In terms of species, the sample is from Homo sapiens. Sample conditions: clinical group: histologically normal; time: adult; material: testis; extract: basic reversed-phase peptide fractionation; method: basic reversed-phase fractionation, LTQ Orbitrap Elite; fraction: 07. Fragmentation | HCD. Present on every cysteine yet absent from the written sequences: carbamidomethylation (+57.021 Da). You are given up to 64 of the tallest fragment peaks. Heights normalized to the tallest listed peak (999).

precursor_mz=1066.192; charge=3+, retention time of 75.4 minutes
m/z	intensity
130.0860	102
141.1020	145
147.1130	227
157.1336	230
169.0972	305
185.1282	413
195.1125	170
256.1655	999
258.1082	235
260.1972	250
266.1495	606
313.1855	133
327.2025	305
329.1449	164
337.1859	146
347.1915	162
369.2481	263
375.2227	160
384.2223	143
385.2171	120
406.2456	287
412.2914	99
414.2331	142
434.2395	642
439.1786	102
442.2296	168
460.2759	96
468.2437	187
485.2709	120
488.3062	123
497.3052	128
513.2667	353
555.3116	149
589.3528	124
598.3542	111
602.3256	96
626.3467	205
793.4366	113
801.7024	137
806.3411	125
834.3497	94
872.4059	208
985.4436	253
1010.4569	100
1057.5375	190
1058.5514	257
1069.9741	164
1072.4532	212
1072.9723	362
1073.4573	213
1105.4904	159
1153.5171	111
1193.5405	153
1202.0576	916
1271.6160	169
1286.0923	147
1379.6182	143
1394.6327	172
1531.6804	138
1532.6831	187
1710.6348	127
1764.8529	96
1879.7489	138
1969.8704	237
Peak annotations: 130.0860 (y(1)-NH3), 147.1130 (y(1)), 157.1336 (a(2)), 185.1282 (b(2)), 256.1655 (b(3)), 258.1082 (int AGE), 260.1972 (y(2)), 266.1495 (int PAP), 313.1855 (int ALAG), 337.1859 (int APPA), 369.2481 (b(4)), 375.2227 (y(3)), 434.2395 (int PAPPA), 439.1786 (int PPED), 488.3062 (y(4)), 497.3052 (b(6)), 589.3528 (y(5)), 598.3542 (a(7)), 626.3467 (b(7)), 793.4366 (y(7)), 985.4436 (y(17)++), 1153.5171 (y(21)++), 1193.5405 (b(24)-H2O++), 1202.0576 (y(22)++), 1286.0923 (y(24)++), 1394.6327 (y(12)), 1531.6804 (y(13)), 1532.6831 (y(13) isotope), 1969.8704 (y(17))
Candidates: {"ALALAGEPAPPAPAPPEDHPDEEMGFTIDIK": "99%"}
Calculated monoisotopic mass: 3195.5434 Da | Intensity explained: 56% | Cleavages seen: 16 of 30 | Protein match: Paraspeckle component 1 (PSPC1, Q8WXF1) | Measured neutral mass: 3195.554 Da | Order not fixed by the main ion series: A1-L2, A5-G6, P8-A9, P11-A14, P15-D18, P20-M24, G25-F26